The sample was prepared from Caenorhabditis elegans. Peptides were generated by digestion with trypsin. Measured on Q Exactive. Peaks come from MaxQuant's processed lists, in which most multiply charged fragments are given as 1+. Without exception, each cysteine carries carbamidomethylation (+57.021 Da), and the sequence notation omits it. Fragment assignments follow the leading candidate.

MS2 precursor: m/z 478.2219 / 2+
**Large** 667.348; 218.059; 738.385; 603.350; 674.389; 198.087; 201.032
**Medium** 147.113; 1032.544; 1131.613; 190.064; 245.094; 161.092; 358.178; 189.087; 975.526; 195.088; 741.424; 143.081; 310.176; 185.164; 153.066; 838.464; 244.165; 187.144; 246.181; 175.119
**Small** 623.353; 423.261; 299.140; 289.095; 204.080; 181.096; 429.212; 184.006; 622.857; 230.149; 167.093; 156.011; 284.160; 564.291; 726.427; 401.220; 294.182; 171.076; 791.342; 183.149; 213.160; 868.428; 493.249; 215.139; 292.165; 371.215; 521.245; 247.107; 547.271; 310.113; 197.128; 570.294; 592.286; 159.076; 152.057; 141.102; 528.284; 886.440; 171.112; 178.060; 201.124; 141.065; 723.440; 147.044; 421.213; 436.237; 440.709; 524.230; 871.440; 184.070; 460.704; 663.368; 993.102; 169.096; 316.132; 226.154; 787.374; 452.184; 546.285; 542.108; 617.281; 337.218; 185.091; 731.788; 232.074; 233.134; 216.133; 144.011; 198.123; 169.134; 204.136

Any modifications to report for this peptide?
Yes, oxidation on M5.

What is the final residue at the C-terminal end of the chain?
K, lysine.

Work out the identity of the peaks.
{"y1 +K": 147.113, "y2 +Y": 310.176, "y3 +I": 423.261, "y4 +M(ox)": 570.294, "y5 +P": 667.348, "y6 +A": 738.385, "b2 +GC": 218.059, "b3 +A": 289.095, "y2-H2O": 292.165, "y5-CH4SO": 603.350, "y6-CH4SO": 674.389, "a2": 190.064, "internal APM(ox)": 316.132, "internal PM(ox)I": 358.178, "internal PM(ox)IY": 521.245}

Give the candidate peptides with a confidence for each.
1. GCAPM(ox)IYK | 99%

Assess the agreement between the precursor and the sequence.
Expected m/z 478.2224; deviation -1.1 ppm.

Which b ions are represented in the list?
b2 and b3.